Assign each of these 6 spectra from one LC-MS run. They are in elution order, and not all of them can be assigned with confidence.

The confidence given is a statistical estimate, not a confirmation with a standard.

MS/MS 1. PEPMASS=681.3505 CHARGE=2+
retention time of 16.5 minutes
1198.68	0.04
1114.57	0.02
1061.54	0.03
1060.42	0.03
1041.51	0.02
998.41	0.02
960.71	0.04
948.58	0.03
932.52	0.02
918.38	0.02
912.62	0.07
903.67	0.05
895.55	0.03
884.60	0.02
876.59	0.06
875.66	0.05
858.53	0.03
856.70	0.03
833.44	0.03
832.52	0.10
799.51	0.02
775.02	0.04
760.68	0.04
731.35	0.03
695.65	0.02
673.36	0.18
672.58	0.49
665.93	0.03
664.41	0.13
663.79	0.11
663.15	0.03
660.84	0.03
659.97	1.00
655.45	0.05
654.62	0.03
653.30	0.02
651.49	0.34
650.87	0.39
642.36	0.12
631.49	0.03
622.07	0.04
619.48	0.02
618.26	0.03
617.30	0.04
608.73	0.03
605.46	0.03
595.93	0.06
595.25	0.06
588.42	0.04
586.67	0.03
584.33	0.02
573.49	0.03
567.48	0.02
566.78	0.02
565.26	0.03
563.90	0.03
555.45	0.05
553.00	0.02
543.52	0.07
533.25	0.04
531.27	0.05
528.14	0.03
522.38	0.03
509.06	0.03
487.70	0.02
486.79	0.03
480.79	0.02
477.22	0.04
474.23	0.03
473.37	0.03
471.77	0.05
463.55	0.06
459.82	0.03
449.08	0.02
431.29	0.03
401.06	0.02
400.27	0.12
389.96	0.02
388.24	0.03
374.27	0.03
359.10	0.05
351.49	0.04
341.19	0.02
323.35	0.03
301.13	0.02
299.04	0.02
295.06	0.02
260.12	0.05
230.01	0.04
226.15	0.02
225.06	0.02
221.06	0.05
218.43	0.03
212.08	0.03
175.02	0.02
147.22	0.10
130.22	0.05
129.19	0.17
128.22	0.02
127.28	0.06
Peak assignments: no ion series assigned
Sequence: unidentified
Measured neutral mass: 1360.686 Da

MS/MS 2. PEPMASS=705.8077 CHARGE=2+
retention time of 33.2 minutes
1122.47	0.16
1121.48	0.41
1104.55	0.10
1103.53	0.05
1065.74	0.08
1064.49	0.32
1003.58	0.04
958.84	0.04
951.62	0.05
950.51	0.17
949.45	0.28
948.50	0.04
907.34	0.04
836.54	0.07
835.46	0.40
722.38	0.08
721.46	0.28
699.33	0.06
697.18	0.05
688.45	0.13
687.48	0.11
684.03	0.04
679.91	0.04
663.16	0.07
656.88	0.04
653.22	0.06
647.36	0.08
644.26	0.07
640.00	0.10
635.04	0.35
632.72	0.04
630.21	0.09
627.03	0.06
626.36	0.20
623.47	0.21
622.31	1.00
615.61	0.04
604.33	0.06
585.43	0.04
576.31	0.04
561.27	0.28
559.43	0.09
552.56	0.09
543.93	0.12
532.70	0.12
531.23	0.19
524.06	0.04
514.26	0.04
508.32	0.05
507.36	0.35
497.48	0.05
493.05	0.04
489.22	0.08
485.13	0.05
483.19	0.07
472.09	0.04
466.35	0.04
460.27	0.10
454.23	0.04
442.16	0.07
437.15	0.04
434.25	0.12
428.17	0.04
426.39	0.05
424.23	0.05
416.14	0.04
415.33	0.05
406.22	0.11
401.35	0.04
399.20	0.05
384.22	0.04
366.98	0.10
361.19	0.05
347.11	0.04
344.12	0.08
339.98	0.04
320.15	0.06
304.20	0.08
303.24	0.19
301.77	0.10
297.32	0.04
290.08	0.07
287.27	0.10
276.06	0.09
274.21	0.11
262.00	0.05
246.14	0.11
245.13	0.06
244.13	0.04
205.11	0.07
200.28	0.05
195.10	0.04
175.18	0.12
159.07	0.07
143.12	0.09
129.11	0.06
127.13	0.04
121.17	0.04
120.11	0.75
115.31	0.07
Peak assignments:
m/z 175.18: y1 +R
m/z 246.14: y2 +A
m/z 406.22: y3 +C(cam)
m/z 507.36: y4 +T
m/z 622.31: y5 +D
m/z 721.46: y6 +V
m/z 835.46: y7 +N
m/z 1064.49: y9 +NN(deam)
m/z 532.70: y9²⁺
m/z 1121.48: y10 +G
m/z 561.27: y10²⁺
m/z 635.04: y11²⁺ +F
m/z 143.12: b2 +AA
m/z 576.31: b6
m/z 604.33: y5-H2O
m/z 1103.53: y10-H2O
m/z 1104.55: y10-NH3
m/z 120.11: F immonium
m/z 508.32: y4 isotope
m/z 623.47: y5 isotope
m/z 722.38: y6 isotope
m/z 836.54: y7 isotope
m/z 1122.47: y10 isotope
Sequence: AAFGNN(deam)NVDTC(cam)AR 65%; AAFGN(deam)NNVDTC(cam)AR 35%
Too few site-determining ions to place the modification firmly.
Measured neutral mass: 1409.601 Da

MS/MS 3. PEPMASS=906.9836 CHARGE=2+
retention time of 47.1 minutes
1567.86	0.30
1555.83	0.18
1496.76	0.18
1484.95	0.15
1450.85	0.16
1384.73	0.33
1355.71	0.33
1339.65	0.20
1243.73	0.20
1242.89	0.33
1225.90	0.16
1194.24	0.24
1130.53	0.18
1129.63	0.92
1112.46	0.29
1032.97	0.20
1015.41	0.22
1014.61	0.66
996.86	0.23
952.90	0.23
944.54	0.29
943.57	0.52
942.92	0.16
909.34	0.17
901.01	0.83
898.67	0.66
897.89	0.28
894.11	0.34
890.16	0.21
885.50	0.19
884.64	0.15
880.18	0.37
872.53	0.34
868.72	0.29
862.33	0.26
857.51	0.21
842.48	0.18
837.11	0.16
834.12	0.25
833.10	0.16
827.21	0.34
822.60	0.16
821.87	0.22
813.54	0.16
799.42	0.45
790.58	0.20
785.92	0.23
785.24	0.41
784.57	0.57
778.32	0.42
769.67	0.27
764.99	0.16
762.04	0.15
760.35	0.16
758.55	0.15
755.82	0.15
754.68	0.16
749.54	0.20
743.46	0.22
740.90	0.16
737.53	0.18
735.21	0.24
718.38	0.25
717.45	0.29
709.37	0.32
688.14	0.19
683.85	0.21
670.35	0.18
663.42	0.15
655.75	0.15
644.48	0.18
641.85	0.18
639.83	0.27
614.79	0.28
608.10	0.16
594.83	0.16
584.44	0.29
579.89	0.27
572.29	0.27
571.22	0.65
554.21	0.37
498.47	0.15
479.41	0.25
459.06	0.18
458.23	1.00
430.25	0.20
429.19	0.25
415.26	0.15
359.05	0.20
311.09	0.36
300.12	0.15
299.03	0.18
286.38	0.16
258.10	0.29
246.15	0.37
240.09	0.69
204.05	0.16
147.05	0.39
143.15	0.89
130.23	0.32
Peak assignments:
m/z 147.05: y1 +K
m/z 246.15: y2 +V
m/z 644.48: y6
m/z 758.55: y7 +N
m/z 872.53: y8 +N
m/z 943.57: y9 +A
m/z 1014.61: y10 +A
m/z 1129.63: y11 +D
m/z 1242.89: y12 +L
m/z 1355.71: y13 +L
m/z 1484.95: y14 +E
m/z 1555.83: y15 +A
m/z 778.32: y15²⁺
m/z 258.10: b2 +(cam)-LS
m/z 458.23: b4 +AE
m/z 571.22: b5 +L
m/z 799.42: b7 +LD
m/z 1496.76: b14
m/z 1567.86: b15 +A
m/z 784.57: b15²⁺
m/z 240.09: b2-H2O
m/z 311.09: b3-H2O
m/z 143.15: a1
m/z 897.89: precursor-H2O²⁺
m/z 459.06: b4 isotope
m/z 572.29: b5 isotope
m/z 944.54: y9 isotope
m/z 1130.53: y11 isotope
m/z 1243.73: y12 isotope
Sequence: (cam)-LSAELLDAANNRGNAVK 85%
Molecular formula: C75H129N25O27
Precursor error: +2.0 ppm
Intensity explained: 41%
Source protein: Small ribosomal subunit protein uS7 (rpsG, A9W4P7)
Measured neutral mass: 1811.953 Da

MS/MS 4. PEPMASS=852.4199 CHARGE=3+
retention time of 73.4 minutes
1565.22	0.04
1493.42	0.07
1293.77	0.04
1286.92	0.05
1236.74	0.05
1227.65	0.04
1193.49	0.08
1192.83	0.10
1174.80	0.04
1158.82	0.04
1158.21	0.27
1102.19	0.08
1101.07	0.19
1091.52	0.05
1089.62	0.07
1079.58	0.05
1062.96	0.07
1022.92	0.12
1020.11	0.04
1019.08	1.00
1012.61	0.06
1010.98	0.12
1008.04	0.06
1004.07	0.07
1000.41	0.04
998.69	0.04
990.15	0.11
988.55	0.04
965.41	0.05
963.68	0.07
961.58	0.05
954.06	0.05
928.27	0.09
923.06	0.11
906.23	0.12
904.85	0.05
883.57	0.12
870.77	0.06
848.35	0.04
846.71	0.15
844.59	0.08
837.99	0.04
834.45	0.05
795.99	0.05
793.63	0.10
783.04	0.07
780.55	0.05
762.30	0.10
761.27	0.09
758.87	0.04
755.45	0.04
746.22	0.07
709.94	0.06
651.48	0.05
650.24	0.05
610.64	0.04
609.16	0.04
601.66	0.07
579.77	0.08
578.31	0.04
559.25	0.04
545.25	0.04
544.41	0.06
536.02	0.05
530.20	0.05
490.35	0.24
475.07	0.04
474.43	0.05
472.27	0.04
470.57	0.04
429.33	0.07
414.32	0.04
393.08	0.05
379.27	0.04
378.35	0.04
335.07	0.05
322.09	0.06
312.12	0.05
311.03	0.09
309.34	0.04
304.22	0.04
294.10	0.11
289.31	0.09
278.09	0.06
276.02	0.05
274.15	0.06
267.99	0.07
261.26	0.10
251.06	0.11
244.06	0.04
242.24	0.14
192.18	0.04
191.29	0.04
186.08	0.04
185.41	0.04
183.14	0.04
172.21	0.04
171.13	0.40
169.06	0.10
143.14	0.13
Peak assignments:
m/z 294.10: y2 +FK
m/z 490.35: y4 +PV
m/z 761.27: y7 +TGI
m/z 961.58: y9 +AE
m/z 1089.62: y10 +K
m/z 1236.74: y11 +F
m/z 783.04: y15²⁺
m/z 1019.08: y20²⁺
m/z 171.13: b2 +VA
m/z 242.24: b3 +A
m/z 143.14: a2
m/z 846.71: precursor-H2O³⁺
Sequence: VAANYGGNDEAAN(deam)AFKAETGIPVFK 70%; VAANYGGN(deam)DEAANAFKAETGIPVFK 15%
Too few site-determining ions to place the modification firmly.
Measured neutral mass: 2554.238 Da

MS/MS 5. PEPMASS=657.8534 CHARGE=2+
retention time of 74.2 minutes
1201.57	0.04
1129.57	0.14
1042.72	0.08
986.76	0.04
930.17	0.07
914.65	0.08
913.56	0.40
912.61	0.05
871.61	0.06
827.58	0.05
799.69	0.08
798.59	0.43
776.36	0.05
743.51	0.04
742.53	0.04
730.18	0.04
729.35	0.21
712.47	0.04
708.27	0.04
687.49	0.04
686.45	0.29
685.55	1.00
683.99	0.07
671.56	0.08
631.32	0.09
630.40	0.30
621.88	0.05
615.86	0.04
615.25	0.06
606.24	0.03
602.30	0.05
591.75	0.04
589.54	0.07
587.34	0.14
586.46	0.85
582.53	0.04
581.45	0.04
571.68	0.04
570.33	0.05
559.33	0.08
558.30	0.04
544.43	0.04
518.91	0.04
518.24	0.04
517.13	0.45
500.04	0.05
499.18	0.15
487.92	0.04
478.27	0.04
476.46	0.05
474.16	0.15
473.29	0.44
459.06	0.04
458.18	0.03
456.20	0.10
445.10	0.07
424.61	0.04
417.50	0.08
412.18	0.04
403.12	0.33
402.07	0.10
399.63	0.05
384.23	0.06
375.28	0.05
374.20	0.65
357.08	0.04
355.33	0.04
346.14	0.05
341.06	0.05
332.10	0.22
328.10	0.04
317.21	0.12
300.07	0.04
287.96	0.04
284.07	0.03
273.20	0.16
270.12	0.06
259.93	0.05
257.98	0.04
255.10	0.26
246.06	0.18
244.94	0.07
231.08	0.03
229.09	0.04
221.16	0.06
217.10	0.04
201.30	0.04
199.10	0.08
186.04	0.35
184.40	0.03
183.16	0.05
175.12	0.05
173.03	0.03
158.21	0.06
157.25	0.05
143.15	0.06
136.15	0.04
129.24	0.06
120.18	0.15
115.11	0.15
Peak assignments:
m/z 175.12: y1 +R
m/z 246.06: y2 +A
m/z 317.21: y3 +A
m/z 374.20: y4 +G
m/z 473.29: y5 +V
m/z 586.46: y6 +I
m/z 685.55: y7 +V
m/z 798.59: y8 +I
m/z 913.56: y9 +D
m/z 1042.72: y10 +E
m/z 1129.57: y11 +S
m/z 115.11: b1 +(carb)-A
m/z 186.04: b2 +A
m/z 273.20: b3 +S
m/z 402.07: b4 +E
m/z 517.13: b5 +D
m/z 630.40: b6 +I
m/z 729.35: b7 +V
m/z 229.09: y2-NH3
m/z 456.20: y5-NH3
m/z 255.10: b3-H2O
m/z 384.23: b4-H2O
m/z 499.18: b5-H2O
m/z 375.28: y4 isotope
m/z 474.16: y5 isotope
m/z 500.04: b5-H2O isotope
m/z 518.24: b5 isotope
m/z 587.34: y6 isotope
m/z 631.32: b6 isotope
m/z 686.45: y7 isotope
m/z 730.18: b7 isotope
m/z 799.69: y8 isotope
m/z 914.65: y9 isotope
Sequence: (carb)-AASEDIVIVGAAR 90%
Molecular formula: C55H95N17O20
Precursor error: -1.3 ppm
Intensity explained: 67%
Measured neutral mass: 1313.692 Da

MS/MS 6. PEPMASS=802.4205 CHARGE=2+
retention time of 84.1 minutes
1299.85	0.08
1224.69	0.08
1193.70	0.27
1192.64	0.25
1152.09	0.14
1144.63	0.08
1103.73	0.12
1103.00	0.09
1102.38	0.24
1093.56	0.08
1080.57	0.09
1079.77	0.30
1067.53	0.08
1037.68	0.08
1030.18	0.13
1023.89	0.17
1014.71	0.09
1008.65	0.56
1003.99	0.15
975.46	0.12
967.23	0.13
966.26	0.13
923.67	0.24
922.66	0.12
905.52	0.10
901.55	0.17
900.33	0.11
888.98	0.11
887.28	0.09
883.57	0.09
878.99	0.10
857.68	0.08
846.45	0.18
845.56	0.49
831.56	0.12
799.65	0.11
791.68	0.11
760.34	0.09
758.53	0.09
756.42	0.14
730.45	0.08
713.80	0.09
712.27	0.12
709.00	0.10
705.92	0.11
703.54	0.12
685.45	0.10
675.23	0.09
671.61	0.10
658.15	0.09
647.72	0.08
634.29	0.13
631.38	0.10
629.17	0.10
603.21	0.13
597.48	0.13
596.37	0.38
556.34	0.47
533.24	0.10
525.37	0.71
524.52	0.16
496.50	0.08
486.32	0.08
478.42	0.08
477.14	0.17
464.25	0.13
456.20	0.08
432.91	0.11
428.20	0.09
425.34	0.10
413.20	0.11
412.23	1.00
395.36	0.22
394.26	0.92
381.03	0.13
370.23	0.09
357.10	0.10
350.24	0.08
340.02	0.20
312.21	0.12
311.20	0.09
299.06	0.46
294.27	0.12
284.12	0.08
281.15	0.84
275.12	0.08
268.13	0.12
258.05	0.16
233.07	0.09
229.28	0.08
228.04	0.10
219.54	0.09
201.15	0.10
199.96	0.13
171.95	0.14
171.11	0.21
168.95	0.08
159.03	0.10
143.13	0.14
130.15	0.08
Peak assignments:
m/z 556.34: y6
m/z 758.53: y8 +SD
m/z 845.56: y9 +S
m/z 1008.65: y10 +Y
m/z 1079.77: y11 +A
m/z 1192.64: y12 +L
m/z 299.06: b3 +(carb)-GPT
m/z 412.23: b4 +L
m/z 525.37: b5 +L
m/z 596.37: b6 +A
m/z 130.15: y1-NH3
m/z 281.15: b3-H2O
m/z 394.26: b4-H2O
m/z 395.36: b4-H2O isotope
m/z 413.20: b4 isotope
m/z 597.48: b6 isotope
m/z 1080.57: y11 isotope
Sequence: (carb)-GPTLLAYSSDPVAAAK 90%
Molecular formula: C71H114N18O24
Precursor error: +0.7 ppm
Intensity explained: 43%
Source protein: Large ribosomal subunit protein uL10 (rplJ, A9W8N6)
Measured neutral mass: 1602.826 Da

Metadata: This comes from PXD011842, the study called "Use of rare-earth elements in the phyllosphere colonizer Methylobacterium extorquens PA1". This one is from Methylorubrum extorquens PA1. The sample: strain: PA1; material: bacterial cells. Peptides were produced with trypsin as the protease. Fragmentation: HCD; instrument: Orbitrap Fusion. Expect fragment mass errors of up to 0.5 m/z.